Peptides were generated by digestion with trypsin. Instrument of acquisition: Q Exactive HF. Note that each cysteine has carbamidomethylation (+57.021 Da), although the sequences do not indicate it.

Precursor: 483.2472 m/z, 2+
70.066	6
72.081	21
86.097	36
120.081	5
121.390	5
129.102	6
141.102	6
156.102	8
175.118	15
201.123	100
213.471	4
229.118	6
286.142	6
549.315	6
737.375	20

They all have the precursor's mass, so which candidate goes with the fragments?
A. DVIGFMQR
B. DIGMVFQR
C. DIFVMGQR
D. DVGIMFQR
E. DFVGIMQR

B fits best. Matching b and y ions: 1 for A, 5 for B, 3 for C, 1 for D and 1 for E.

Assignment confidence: very strong
Fragment assignments: 175.12 = y1, 549.32 = y4, 737.38 = y6, 229.12 = b2, 286.14 = b3, 201.12 = a2, 72.08 = imm. V, 86.10 = imm. L/I, 120.08 = imm. F